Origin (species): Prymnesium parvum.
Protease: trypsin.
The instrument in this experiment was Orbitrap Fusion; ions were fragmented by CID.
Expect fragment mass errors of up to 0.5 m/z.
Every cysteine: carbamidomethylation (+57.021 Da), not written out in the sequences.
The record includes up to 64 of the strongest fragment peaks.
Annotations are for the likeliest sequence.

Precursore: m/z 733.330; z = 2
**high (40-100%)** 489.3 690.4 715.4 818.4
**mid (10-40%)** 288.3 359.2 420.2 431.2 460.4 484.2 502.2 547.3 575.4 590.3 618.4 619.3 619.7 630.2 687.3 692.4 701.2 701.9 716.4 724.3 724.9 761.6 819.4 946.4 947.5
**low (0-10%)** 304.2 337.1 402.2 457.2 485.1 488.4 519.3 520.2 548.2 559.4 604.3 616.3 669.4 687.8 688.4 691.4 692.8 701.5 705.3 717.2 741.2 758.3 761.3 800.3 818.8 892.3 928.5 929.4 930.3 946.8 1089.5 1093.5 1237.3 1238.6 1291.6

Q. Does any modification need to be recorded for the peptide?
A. Yep: oxidation on M5.

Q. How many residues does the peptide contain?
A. 14 residues long.

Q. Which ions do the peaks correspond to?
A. y2 at 288.3 | y3 at 359.2 | y4 at 460.4 | y5 at 575.4 | y6 at 690.4 | y7 at 761.3 | y8 at 818.4 | y9 at 946.4 | y10 at 1093.5 | y10^2 at 547.3 | b5 at 520.2 | b7 at 705.3 | b13 at 1291.6 | y9-H2O at 928.5 | b5-H2O at 502.2 | b6-H2O at 630.2 | b7-H2O at 687.3 | b8-H2O at 758.3 | b11-H2O at 1089.5 | precursor-H2O^2 at 724.3 | y6 iso1 at 691.4

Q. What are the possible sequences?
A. EVGSM(ox)QGADDTALR
Match probability: 0.99
Competing matches: none found